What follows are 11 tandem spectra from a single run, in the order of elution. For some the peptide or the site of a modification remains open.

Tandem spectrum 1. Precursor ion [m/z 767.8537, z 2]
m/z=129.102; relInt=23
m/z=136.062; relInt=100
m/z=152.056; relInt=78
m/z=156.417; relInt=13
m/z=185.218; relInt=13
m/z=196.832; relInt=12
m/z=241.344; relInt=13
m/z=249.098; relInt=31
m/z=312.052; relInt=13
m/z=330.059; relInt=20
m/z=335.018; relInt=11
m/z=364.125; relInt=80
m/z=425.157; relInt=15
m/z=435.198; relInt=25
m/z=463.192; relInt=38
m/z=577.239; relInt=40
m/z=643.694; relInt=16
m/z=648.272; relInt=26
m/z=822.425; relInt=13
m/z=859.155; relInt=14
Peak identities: none made
Shortlist: unidentified

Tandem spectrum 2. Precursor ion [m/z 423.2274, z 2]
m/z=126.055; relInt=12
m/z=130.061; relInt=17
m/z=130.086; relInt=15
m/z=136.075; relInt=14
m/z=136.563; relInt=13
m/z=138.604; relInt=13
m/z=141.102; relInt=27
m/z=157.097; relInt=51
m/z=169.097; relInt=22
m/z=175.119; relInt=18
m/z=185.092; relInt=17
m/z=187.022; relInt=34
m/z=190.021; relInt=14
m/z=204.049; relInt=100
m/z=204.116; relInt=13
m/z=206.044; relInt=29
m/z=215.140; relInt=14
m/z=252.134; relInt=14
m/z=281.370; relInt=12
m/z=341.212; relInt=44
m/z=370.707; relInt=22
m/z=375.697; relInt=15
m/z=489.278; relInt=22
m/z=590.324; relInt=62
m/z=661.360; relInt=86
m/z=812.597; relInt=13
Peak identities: none made
Shortlist: no peptide assigned

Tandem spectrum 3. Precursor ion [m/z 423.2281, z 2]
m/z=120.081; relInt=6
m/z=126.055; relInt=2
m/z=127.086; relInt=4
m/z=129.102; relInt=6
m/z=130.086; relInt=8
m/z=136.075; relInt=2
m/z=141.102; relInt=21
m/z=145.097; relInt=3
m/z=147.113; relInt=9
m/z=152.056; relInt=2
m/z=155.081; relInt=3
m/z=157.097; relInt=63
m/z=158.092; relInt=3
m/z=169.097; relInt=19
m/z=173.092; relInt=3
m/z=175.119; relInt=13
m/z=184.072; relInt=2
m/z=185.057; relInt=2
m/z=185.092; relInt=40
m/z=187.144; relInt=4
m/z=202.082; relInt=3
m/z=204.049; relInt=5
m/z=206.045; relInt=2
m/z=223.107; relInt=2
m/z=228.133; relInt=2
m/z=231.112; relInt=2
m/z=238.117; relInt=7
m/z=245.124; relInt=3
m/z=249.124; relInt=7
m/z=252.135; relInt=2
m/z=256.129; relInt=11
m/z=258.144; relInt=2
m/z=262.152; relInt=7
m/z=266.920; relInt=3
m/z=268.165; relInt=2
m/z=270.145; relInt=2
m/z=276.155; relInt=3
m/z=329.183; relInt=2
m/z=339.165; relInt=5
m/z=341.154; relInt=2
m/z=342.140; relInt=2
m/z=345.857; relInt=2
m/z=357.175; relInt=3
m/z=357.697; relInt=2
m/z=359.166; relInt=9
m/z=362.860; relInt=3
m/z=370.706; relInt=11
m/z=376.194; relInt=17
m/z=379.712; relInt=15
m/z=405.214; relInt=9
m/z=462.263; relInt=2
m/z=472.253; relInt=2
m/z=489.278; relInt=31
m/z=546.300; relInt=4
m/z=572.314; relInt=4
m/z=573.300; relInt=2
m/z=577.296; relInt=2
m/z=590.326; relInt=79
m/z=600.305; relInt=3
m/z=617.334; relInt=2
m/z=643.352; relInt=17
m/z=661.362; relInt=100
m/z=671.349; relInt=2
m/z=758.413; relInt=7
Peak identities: PA-CO internal 141.102; AT-CO internal 145.097; AT-H2O internal 155.081; a2 157.097; y1-NH3 158.092; PA internal 169.097; AT internal 173.092; y1 175.119; b2 185.092; a3 228.133; b3-H2O 238.117; y2-NH3 245.124; PAT-H2O internal 252.135; b3 256.129; y2 262.152; PAT internal 270.145; a4 329.183; b4-H2O 339.165; b4 357.175; y7-H2O^2 370.706; y7^2 379.712; y4-NH3 472.253; y4 489.278; y5-H2O 572.314; y5-NH3 573.300; y5 590.326; y6-H2O 643.352; y6 661.362; y7 758.413
Shortlist: {"SPATVQSR": "fair", "SPAVTQSR": "speculative"}
The peaks leave doubt about the order of one residue pair.

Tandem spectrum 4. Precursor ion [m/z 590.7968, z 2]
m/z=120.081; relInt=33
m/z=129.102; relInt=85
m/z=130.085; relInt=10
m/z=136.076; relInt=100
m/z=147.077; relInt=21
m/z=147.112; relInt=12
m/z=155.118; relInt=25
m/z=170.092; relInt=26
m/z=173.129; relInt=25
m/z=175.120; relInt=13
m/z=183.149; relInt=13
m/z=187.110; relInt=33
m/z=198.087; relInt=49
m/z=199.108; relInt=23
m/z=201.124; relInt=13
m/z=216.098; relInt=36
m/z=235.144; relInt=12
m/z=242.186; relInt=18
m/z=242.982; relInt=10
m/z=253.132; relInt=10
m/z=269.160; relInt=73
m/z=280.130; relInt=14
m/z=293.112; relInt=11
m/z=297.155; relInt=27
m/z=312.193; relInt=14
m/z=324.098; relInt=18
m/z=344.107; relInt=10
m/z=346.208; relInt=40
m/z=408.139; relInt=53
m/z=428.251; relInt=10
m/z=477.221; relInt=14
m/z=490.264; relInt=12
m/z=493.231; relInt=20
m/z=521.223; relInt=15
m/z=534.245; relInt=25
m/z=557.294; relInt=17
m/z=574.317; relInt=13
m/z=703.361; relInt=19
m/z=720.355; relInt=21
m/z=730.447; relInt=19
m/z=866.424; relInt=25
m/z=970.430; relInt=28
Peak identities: none made
Shortlist: no confident match

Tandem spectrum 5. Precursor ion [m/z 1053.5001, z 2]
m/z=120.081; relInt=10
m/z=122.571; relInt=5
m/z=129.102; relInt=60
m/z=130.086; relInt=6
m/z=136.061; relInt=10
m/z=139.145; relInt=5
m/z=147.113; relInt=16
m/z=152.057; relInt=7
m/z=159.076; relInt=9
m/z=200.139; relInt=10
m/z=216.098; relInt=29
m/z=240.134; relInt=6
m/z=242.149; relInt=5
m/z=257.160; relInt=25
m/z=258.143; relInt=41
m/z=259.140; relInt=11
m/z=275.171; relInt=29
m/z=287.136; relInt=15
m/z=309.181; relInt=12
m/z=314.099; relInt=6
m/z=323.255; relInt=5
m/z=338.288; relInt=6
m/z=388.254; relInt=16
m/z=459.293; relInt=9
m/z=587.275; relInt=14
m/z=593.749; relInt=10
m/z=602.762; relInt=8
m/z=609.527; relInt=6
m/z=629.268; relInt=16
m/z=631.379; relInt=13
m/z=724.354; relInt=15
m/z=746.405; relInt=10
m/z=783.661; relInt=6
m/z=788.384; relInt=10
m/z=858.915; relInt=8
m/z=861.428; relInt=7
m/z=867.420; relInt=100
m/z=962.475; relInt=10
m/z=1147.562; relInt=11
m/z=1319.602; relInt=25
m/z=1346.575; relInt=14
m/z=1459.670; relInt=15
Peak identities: none made
Shortlist: unassigned

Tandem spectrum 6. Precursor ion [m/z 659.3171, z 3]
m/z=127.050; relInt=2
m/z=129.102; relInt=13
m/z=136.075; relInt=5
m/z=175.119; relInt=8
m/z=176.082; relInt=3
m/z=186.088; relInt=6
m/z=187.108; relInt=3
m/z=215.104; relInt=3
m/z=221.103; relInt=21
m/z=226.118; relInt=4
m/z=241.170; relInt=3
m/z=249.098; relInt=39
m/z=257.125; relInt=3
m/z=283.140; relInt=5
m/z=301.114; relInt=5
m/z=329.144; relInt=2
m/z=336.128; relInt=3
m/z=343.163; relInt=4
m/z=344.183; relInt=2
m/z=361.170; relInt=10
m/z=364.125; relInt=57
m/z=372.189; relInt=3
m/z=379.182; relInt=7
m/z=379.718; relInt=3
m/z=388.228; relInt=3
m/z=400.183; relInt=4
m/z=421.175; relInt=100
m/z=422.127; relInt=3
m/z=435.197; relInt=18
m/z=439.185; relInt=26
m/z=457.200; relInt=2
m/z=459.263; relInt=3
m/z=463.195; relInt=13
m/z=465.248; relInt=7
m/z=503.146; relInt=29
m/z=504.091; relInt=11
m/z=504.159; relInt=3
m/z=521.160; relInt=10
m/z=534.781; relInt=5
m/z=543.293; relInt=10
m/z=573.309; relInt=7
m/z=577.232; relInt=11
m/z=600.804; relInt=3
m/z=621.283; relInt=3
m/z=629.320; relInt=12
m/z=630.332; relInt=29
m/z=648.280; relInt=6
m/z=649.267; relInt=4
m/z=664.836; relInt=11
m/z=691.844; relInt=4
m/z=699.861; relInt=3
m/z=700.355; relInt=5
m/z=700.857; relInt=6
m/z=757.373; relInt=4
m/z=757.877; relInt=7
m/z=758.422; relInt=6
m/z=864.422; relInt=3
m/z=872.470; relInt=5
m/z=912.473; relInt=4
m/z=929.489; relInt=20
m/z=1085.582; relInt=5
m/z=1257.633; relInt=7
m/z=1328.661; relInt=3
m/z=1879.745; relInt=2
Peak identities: none made
Shortlist: unidentified

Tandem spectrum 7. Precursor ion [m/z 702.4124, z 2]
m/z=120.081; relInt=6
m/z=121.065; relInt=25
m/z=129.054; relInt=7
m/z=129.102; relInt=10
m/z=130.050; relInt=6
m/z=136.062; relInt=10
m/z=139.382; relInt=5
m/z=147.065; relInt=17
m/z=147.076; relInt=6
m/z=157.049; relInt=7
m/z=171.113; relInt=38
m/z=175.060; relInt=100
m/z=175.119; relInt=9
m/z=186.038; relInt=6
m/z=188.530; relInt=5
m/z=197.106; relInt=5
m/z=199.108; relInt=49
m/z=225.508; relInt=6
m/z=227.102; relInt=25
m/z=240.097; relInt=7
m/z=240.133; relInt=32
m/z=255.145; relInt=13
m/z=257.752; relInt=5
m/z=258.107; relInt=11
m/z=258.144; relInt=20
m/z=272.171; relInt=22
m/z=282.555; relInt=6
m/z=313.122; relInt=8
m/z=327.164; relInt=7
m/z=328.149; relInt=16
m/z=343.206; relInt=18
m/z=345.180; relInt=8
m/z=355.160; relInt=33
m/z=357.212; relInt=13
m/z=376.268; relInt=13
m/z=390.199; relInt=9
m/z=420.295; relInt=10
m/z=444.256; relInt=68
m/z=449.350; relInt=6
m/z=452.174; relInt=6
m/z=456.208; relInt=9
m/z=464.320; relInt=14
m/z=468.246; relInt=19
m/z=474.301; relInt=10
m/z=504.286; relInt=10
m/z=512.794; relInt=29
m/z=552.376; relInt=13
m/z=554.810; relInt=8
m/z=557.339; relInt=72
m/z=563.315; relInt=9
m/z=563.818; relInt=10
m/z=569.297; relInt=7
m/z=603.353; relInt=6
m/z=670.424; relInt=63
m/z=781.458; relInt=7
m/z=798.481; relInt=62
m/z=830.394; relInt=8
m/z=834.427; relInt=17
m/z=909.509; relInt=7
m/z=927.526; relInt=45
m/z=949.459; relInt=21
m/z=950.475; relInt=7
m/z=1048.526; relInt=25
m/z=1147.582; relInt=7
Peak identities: none made
Shortlist: none found

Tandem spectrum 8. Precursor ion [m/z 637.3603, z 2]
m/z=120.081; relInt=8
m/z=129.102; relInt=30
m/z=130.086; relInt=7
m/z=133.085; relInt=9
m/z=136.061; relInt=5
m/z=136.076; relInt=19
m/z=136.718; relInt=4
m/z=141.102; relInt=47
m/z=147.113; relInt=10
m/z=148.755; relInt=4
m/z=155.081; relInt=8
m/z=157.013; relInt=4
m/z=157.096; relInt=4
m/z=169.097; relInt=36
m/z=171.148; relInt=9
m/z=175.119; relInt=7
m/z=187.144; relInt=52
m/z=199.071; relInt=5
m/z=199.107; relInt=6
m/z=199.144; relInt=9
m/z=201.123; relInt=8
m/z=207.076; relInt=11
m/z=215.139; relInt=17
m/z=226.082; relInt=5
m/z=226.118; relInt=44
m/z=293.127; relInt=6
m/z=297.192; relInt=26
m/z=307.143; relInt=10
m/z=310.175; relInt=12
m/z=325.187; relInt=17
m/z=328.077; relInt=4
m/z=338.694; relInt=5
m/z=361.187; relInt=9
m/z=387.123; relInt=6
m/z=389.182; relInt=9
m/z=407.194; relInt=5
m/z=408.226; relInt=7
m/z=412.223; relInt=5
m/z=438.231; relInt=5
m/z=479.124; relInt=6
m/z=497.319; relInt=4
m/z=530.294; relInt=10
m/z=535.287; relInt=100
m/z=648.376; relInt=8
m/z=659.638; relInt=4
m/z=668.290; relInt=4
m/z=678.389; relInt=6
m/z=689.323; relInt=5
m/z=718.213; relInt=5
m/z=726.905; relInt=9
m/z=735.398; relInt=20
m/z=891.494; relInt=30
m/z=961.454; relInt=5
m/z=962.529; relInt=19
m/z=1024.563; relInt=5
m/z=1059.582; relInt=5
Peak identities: y1-H2O 129.102; y1-NH3 130.086; Imm-Y 136.076; PA-CO internal 141.102; y1 147.113; PG internal 155.081; GV internal 157.096; PA internal 169.097; a2 187.144; SI internal 201.123; b2 215.139; PAG internal 226.118; y2 310.175; PAGV internal 325.187; PGAY internal 389.182; y4 438.231; y11^2 530.294; y5 535.287; y6 648.376; y7 735.398; y9 891.494; y10 962.529; y11 1059.582
Shortlist: {"TLPAGVSIPGAYK": "firm"}

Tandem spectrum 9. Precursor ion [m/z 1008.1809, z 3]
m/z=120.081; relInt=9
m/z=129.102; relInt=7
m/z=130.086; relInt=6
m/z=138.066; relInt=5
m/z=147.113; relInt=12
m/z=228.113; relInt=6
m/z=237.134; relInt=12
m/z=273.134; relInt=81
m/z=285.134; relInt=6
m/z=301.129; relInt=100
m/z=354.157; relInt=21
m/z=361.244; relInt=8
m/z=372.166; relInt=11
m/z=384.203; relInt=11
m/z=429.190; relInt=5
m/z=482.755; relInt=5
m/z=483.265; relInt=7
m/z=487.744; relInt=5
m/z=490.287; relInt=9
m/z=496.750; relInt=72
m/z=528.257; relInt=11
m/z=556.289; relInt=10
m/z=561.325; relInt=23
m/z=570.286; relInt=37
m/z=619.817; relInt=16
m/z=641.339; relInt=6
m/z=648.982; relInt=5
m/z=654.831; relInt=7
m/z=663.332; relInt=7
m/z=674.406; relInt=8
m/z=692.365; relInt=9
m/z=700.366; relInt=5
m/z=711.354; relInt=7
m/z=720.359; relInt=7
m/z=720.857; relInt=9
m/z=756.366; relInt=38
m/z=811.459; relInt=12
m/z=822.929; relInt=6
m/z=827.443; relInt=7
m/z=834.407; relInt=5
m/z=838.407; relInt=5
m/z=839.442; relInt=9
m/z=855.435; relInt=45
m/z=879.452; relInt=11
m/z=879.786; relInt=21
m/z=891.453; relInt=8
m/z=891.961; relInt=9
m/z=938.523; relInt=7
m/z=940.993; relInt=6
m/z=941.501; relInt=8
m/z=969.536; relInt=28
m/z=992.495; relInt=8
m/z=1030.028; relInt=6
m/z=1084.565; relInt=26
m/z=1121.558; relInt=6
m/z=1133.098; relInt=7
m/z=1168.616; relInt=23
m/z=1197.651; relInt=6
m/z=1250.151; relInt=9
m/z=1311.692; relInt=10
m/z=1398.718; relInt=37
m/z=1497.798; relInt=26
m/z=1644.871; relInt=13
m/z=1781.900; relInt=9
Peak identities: none made
Shortlist: none found

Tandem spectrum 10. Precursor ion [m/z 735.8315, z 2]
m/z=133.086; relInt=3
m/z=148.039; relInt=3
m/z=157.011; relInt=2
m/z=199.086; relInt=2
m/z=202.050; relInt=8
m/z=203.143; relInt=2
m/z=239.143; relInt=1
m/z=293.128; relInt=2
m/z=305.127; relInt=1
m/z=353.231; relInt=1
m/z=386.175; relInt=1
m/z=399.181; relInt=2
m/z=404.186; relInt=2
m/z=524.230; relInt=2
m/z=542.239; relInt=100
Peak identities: none made
Shortlist: no confident match

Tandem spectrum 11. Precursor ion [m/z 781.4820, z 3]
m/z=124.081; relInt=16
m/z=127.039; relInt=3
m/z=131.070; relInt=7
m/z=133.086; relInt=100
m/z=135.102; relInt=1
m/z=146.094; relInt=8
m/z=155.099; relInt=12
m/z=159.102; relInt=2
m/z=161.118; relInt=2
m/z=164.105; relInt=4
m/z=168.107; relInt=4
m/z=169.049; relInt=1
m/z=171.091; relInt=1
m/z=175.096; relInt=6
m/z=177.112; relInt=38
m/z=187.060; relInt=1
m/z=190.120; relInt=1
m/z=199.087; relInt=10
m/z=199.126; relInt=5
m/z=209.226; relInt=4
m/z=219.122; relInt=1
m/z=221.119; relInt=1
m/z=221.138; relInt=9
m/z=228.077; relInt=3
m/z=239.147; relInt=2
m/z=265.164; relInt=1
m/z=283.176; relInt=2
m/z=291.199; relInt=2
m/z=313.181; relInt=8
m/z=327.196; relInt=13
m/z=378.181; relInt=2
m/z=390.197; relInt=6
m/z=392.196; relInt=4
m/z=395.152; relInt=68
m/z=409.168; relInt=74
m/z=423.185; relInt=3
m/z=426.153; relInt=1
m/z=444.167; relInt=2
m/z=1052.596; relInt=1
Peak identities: none made
Shortlist: no reliable match

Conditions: Sample conditions: strain: CEA10; material: resting conidia. The protein sample was treated with trypsin for digestion. Which instrument? Q Exactive.